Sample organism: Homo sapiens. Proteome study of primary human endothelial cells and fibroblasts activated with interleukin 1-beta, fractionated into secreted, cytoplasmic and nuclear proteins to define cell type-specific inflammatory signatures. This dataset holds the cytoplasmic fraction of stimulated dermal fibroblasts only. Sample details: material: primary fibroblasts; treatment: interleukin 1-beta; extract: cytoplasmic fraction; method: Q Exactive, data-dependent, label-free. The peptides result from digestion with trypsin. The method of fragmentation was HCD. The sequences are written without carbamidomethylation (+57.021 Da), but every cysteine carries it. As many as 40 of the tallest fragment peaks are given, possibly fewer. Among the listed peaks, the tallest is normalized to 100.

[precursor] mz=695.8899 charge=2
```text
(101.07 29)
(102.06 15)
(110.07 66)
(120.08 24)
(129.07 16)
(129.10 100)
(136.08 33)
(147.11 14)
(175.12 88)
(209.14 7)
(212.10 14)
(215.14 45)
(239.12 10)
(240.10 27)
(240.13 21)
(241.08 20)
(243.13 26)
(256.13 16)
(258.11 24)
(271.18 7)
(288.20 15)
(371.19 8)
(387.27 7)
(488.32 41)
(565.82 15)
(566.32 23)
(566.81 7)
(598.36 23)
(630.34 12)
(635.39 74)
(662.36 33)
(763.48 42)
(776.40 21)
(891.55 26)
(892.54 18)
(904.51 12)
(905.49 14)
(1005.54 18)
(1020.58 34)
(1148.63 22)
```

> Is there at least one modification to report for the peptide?
None.

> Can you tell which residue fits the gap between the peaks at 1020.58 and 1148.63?
Delta = 128.05; match: glutamine (Q) (residue mass 128.06).

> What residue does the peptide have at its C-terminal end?
That is arginine (R).

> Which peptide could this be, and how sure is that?
IEQEQKFTVIR
ID confidence: 0.95
Alternatives: IEQEQKFSIIR, probability 0.05
More than one peptide fits the precursor and some of the fragments.

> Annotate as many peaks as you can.
101.07: imm. Q; 102.06: imm. E; 120.08: imm. F; 175.12: y1; 215.14: a2; 240.10: internal EQ-H2O; 243.13: b2; 258.11: internal EQ; 271.18: y2-NH3; 288.20: y2; 371.19: b3; 387.27: y3; 488.32: y4; 565.82: y9-H2O++; 566.32: y9-NH3++; 630.34: y10-H2O++; 635.39: y5; 763.48: y6; 891.55: y7; 1020.58: y8; 1148.63: y9

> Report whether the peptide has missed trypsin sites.
1, on the C-terminal side of K6.

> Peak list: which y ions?
y1, y2, y3, y4, y5, y6, y7, y8 and y9.

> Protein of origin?
Plasma membrane calcium-transporting ATPase 3 (ATP2B3, Q16720), residues 189 to 199 (not unique: other genes encoding it, 1).

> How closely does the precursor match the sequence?
Theoretical m/z 695.8881; mass error +2.6 ppm.